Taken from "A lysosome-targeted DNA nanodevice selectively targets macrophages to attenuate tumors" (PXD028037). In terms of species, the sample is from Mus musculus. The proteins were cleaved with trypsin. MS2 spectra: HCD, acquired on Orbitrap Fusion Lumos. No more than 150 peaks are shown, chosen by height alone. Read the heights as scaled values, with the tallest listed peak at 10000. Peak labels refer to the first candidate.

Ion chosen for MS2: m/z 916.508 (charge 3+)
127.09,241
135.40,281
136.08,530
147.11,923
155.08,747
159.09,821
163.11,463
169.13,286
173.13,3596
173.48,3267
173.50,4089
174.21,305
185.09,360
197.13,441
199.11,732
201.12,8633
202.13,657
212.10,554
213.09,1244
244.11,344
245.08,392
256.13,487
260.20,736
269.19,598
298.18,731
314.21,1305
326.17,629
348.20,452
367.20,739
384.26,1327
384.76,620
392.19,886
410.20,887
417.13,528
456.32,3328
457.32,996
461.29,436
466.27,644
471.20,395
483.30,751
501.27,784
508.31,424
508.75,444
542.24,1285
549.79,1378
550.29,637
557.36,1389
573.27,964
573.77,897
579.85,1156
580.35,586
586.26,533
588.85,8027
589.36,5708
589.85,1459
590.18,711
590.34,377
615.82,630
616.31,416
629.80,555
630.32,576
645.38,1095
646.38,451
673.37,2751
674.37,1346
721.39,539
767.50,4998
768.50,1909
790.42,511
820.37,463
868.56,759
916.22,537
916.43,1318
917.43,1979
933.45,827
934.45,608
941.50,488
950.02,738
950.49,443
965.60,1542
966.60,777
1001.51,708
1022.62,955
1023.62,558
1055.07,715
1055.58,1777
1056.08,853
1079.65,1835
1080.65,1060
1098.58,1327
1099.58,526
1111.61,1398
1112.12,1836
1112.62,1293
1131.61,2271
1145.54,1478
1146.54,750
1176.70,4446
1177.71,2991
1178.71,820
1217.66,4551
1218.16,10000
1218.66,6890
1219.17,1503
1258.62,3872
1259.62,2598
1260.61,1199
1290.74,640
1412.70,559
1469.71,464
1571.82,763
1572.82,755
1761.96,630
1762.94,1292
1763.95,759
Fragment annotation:
* 147.11 = y(1) +K
* 260.20 = y(2) +I
* 456.32 = y(4) +PV
* 557.36 = y(5) +T
* 767.50 = y(7) +PI
* 384.26 = y(7)(2+)
* 868.56 = y(8) +T
* 965.60 = y(9) +P
* 483.30 = y(9)(2+)
* 1022.62 = y(10) +G
* 1079.65 = y(11) +G
* 1176.70 = y(12) +P
* 588.85 = y(12)(2+)
* 1761.96 = y(17)
* 1055.07 = y(20)(2+) +PLH
* 1111.61 = y(21)(2+) +L
* 1217.66 = y(23)(2+) +PD
* 201.12 = b(2) +SL
* 314.21 = b(3) +I
* 1571.82 = b(14)
* 579.85 = y(12)-18(2+)
* 941.50 = y(18)-17(2+)
* 173.13 = a(2)
* 127.09 = int PG-28
* 155.08 = int PG
* 169.13 = int PV-28
* 185.09 = int PD-28
* 197.13 = int PV
* 199.11 = int PT
* 212.10 = int PGG
* 213.09 = int PD
* 245.08 = int DE
* 256.13 = int GPT
* 298.18 = int TPV
* 326.17 = int IPD
* 348.20 = int PLH
* 410.20 = int PGGPT
* 461.29 = int LPLH
* 586.26 = int PMDEL
* 673.37 = int PDLPLH
* 202.13 = b(2) 13C
* 384.76 = y(7)(2+) 13C
* 457.32 = y(4) 13C
* 580.35 = y(12)-18(2+) 13C
* 589.36 = y(12)(2+) 13C
* 589.85 = y(12)(2+) 13C2
* 674.37 = int PDLPLH 13C
* 768.50 = y(7) 13C
* 966.60 = y(9) 13C
* 1023.62 = y(10) 13C
* 1055.58 = y(20)(2+) 13C
* 1056.08 = y(20)(2+) 13C2
* 1080.65 = y(11) 13C
* 1112.12 = y(21)(2+) 13C
* 1112.62 = y(21)(2+) 13C2
* 1177.71 = y(12) 13C
* 1178.71 = y(12) 13C2
* 1218.16 = y(23)(2+) 13C
* 1218.66 = y(23)(2+) 13C2
* 1219.17 = y(23)(2+) 13C3
* 1572.82 = b(14) 13C
Proposed sequence: SLIPDLPLHPMDELPGGPTPITPVIK
Chance of being right: 0.99
Also possible: nothing close
Modifications: none | Matched intensity: 68% | Protein: Arf-GAP with Rho-GAP domain, ANK repeat and PH domain-containing protein 1 (Arap1, Q4LDD4) | Residues whose order the peaks leave open: S1-L2, P4-D5, P7-H9, P10-L14, P20-I21, P23-V24